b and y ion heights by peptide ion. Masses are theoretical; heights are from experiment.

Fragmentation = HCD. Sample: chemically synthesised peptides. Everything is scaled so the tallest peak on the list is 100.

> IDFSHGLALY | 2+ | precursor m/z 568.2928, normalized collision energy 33
182.081=66 y(1)
229.118=9 b(2)
295.165=15 y(2)
385.695=3 b(7)²⁺
421.214=4 b(8)²⁺
600.278=4 b(5)
657.299=23 b(6)
770.383=29 b(7)
841.420=100 b(8)
907.467=7 y(8)
954.504=21 b(9)
1022.494=6 y(9)

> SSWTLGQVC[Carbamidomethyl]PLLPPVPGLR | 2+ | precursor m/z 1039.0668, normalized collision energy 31
175.119=2 y(1)
361.151=2 b(3)
442.277=23 y(4)
462.198=6 b(4)
575.282=3 b(5)
632.304=1 b(6)
638.398=2 y(6)
735.451=100 y(7)
760.362=3 b(7)
848.535=5 y(8)
859.431=6 b(8)
1019.461=1 b(9)
1058.672=20 y(10)
1218.703=20 y(11)
1229.598=1 b(11)
1317.771=7 y(12)
1342.682=1 b(12)
1445.830=2 y(13)
1502.851=6 y(14)

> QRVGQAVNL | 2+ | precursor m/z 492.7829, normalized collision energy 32
132.102=15 y(1)
246.145=34 y(2)
285.167=18 b(2)
320.680=18 b(6)²⁺
569.315=26 b(5)
640.353=100 b(6)
739.421=85 b(7)
853.464=13 b(8)

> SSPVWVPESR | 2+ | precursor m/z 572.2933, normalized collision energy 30
175.071=3 b(2)
175.119=7 y(1)
262.151=11 y(2)
272.124=6 b(3)
371.193=6 b(4)
391.194=3 y(3)
485.261=32 y(8)²⁺
488.246=58 y(4)
557.272=3 b(5)
587.315=36 y(5)
656.340=1 b(6)
773.394=100 y(6)
872.462=16 y(7)
969.515=13 y(8)

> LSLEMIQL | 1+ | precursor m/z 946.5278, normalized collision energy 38
132.102=10 y(1)
201.123=100 b(2)
260.160=32 y(2)
314.207=30 b(3)
443.250=65 b(4)
574.291=18 b(5)

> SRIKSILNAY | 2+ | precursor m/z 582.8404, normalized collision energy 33
182.081=83 y(1)
244.140=14 b(2)
253.118=65 y(2)
286.679=1 b(5)²⁺
343.221=9 b(6)²⁺
357.224=14 b(3)
367.161=20 y(3)
399.763=33 b(7)²⁺
456.785=35 b(8)²⁺
480.245=5 y(4)
485.319=35 b(4)
492.303=54 b(9)²⁺
539.324=4 y(9)²⁺
572.352=19 b(5)
593.329=1 y(5)
685.436=57 b(6)
798.520=100 b(7)
912.562=45 b(8)
983.600=10 b(9)

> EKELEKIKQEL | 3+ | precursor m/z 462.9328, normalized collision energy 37
132.102=100 y(1)
258.145=37 b(2)
261.145=3 y(2)
379.208=5 b(6)²⁺
387.187=24 b(3)
389.203=14 y(3)
435.750=5 b(7)²⁺
499.798=10 b(8)²⁺
500.271=32 b(4)
517.298=54 y(4)
563.827=9 b(9)²⁺
565.327=7 y(9)²⁺
630.382=23 y(5)
757.409=31 b(6)
870.493=41 b(7)